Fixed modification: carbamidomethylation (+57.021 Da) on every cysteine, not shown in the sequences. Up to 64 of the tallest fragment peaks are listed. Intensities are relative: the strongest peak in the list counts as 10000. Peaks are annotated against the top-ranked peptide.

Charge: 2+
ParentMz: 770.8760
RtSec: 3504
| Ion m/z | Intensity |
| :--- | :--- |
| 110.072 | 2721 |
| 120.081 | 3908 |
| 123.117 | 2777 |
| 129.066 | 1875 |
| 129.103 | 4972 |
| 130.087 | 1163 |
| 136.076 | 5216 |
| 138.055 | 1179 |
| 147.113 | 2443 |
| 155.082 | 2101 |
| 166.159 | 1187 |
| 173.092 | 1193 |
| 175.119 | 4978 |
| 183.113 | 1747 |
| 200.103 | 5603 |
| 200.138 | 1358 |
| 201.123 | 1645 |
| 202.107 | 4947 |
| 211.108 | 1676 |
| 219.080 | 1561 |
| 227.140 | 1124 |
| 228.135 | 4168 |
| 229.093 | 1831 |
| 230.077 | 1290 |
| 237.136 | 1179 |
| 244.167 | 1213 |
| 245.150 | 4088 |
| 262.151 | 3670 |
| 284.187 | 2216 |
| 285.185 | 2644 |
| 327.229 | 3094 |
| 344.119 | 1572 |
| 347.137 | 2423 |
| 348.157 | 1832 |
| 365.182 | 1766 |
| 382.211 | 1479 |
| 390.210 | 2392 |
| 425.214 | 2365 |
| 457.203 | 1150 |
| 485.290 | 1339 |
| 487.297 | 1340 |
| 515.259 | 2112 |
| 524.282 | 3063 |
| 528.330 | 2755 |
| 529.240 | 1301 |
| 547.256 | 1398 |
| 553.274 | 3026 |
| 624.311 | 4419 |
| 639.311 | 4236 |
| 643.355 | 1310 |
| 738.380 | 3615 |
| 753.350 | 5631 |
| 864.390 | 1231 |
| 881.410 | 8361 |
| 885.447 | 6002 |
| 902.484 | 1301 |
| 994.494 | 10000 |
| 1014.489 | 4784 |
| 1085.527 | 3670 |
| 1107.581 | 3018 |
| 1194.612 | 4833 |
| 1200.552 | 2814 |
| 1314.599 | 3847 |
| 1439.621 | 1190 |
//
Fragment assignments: b2 129.066; Imm-Y 136.076; y1 175.119; b3 200.103; y2 262.151; b4 347.137; int M(ox)SL 348.157; y3 390.210; b6-H2O 529.240; b6 547.256; y4 553.274; y5 624.311; y6 753.350; y7-NH3 864.390; y7 881.410; y8 994.494; y9 1107.581; y10 1194.612
Proposed peptides:
#1 GAAM(ox)SLLQEAYQSR: confident, 99%
PTMs: oxidation on M4
Formula: C64H105N19O23S
Monoisotopic mass: 1539.7351 Da
Mass error: +1.5 ppm
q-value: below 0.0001
Protein: Mg-protoporphyrin IX chelatase (CHLD, D7G476)
Protein positions: 521-534
Organism: Ectocarpus siliculosus
Neutral mass: 1539.737 Da

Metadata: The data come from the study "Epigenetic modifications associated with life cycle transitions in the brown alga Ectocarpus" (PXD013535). Sample source (organism): Ectocarpus siliculosus. Sample details: strain: Ec32; material: histones from isolated nuclei; extract: acid-extracted histones, SDS-PAGE gel band, protease digest. Enzyme used for proteolysis: trypsin. Data were collected with HCD fragmentation on Q Exactive HF-X.